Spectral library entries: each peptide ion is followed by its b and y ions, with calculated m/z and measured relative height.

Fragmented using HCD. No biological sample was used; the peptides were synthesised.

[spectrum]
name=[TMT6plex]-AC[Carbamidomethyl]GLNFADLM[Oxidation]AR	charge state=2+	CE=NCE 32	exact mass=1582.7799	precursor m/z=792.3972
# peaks
1078.519|100 "b8",
506.276|53 "y4",
301.207|38 "b1",
175.119|34 "y1",
745.386|31 "b5",
631.344|21 "b4",
461.238|18 "b2",
892.455|16 "b6",
963.492|14 "b7",
518.259|13 "b3",
1191.603|13 "b9",
246.156|11 "y2",
1283.587|7 "y11",
953.451|5 "y8",
692.340|4 "y6",
839.408|4 "y7",
1123.556|4 "y10",
621.302|3 "y5",
1338.638|3 "b10",
1409.675|3 "b11",
393.191|2 "y3",
1066.535|1 "y9"

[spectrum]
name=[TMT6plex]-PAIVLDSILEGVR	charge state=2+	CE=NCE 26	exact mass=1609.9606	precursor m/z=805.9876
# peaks
773.452|100 "y7",
838.524|87 "b6",
331.209|47 "y3",
511.344|38 "b3",
1100.631|32 "y10",
610.413|28 "b4",
1001.563|27 "y9",
1280.766|22 "b10",
398.260|21 "b2",
175.119|18 "y1",
723.497|15 "b5",
888.479|14 "y8",
1213.715|10 "y11",
1038.640|8 "b8",
460.251|6 "y4",
925.556|6 "b7",
1151.724|6 "b9",
1436.856|6 "b12",
1284.752|5 "y12"

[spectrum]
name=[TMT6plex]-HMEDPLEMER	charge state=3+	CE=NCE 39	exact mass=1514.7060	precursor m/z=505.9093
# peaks
367.229|100 "b1",
564.245|57 "y4",
371.673|56 "b4(2+)",
742.339|52 "b4",
774.381|42 "y6",
677.329|35 "y5",
175.119|26 "y1",
435.202|26 "y3",
498.270|22 "b2",
314.160|14 "b3(2+)",
627.312|12 "b3",
387.694|8 "y6(2+)",
249.638|7 "b2(2+)",
420.200|7 "b5(2+)",
184.118|6 "b1(2+)",
304.162|6 "y2",
889.408|3 "y7",
839.392|2 "b5"

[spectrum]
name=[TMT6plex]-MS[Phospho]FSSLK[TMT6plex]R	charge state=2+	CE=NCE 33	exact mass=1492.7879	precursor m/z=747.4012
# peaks
175.119|100 "y1",
361.211|100 "b1",
966.593|61 "y6",
483.800|46 "y6(2+)",
819.525|38 "y5",
528.209|27 "b2",
567.299|20 "y7(2+)",
645.461|19 "y3",
532.377|18 "y2",
660.345|18 "b7(2+)",
1319.683|8 "b7"

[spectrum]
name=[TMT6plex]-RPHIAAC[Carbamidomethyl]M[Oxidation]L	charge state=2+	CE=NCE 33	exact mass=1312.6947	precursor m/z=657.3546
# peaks
518.290|100 "b7(2+)",
591.807|72 "b8(2+)",
402.756|50 "b5(2+)",
386.271|44 "b1",
438.274|40 "b6(2+)",
367.237|27 "b4(2+)",
279.137|21 "y2",
875.541|20 "b6",
439.168|17 "y3",
620.383|15 "b3",
733.467|15 "b4",
928.438|12 "y8",
804.504|11 "b5",
1035.572|7 "b7",
510.205|4 "y4",
581.242|4 "y5",
694.326|4 "y6"

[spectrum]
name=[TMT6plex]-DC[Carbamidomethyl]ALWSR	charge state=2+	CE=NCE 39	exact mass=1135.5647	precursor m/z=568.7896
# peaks
689.349|100 "b4",
576.265|82 "b3",
175.119|72 "y1",
792.382|50 "y6",
345.197|34 "b1",
505.228|30 "b2",
875.428|14 "b5",
262.151|13 "y2",
448.230|11 "y3",
962.460|10 "b6",
561.314|8 "y4",
632.352|8 "y5"

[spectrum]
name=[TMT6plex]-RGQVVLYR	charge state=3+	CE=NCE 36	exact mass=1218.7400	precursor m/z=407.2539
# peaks
175.119|100 "y1",
451.266|96 "y3",
385.248|87 "b5(2+)",
550.335|79 "y4",
441.790|56 "b6(2+)",
338.182|37 "y2",
443.293|36 "b2",
335.714|35 "b4(2+)",
769.488|23 "b5",
649.403|22 "y5",
286.179|19 "b3(2+)",
834.483|17 "y7",
670.420|15 "b4",
193.639|14 "b1(2+)",
523.321|11 "b7(2+)",
882.572|9 "b6",
222.150|8 "b2(2+)",
571.351|6 "b3",
777.462|5 "y6",
226.137|2 "y3(2+)",
275.671|1 "y4(2+)"

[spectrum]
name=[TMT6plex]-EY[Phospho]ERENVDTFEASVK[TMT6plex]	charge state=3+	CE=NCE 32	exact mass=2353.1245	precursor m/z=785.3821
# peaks
672.787|100 "b8(2+)",
376.276|32 "y1",
633.413|26 "y4",
1010.572|26 "y7",
861.367|22 "b11(2+)",
562.376|20 "y3",
762.456|13 "y5",
896.885|13 "b12(2+)",
565.740|11 "b6(2+)",
475.344|10 "y2",
508.718|8 "b5(2+)",
615.274|7 "b7(2+)",
796.845|7 "b10(2+)",
909.524|7 "y6",
812.431|5 "y12(2+)",
359.213|4 "b1",
444.197|4 "b4(2+)",
1125.599|4 "y8",
731.285|3 "b3",
940.401|3 "b13(2+)",
989.935|3 "b14(2+)",
998.467|3 "y14(2+)",
1224.667|2 "y9"

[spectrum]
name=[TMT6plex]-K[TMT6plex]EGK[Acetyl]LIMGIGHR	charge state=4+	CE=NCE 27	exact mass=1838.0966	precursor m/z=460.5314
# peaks
528.845|100 "b5(2+)",
472.302|66 "b4(2+)",
539.305|46 "y5",
585.387|46 "b6(2+)",
670.345|28 "y6",
369.199|19 "y3",
315.204|12 "b4(3+)",
679.418|11 "b8(2+)",
335.676|9 "y6(2+)",
482.283|6 "y4",
175.119|5 "y1",
270.156|4 "y5(2+)",
650.907|4 "b7(2+)",
352.899|3 "b5(3+)",
185.103|2 "y3(2+)",
241.645|2 "y4(2+)",
312.178|2 "y2",
390.593|2 "b6(3+)",
783.429|2 "y7",
392.218|1 "y7(2+)",
453.281|1 "b8(3+)"

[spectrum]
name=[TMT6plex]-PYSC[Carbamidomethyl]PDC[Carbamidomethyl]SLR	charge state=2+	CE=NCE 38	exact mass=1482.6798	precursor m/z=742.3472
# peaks
535.266|100 "y4",
175.119|45 "y1",
737.349|38 "b4",
949.429|30 "b6",
490.286|21 "b2",
577.318|18 "b3",
747.345|16 "y6",
994.408|10 "y8",
288.203|8 "y2",
375.235|7 "y3",
1157.471|7 "y9",
907.376|6 "y7",
1196.491|6 "b8",
1109.459|5 "b7",
327.223|2 "b1",
650.293|2 "y5"